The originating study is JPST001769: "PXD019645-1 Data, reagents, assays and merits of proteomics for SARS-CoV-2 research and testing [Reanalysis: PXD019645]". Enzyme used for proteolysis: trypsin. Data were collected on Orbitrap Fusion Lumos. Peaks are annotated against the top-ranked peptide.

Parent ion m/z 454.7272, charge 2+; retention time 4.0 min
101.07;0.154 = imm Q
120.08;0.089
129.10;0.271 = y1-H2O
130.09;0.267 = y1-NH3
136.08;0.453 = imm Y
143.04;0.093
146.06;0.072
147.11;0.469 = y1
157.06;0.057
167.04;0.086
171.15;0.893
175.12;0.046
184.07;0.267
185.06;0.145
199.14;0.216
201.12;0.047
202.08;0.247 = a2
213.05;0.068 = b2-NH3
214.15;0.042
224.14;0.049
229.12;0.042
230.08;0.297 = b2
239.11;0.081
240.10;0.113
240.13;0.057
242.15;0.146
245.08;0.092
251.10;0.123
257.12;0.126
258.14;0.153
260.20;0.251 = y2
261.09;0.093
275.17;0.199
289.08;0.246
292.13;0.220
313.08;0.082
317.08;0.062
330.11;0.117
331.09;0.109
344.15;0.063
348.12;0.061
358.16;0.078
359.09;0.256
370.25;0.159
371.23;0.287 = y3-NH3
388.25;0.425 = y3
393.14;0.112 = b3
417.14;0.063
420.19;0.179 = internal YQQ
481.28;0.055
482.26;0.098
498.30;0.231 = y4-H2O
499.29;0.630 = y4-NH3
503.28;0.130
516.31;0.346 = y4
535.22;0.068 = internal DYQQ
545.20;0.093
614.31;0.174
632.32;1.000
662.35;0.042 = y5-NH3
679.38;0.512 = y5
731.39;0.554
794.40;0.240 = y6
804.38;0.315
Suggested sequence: NDYQQLK (high, 99%)
Elemental formula: C39H61N11O14
Backbone bonds with an ion: 6 of 6
Precursor neutral mass: 907.440 Da
Residues whose order the peaks leave open: none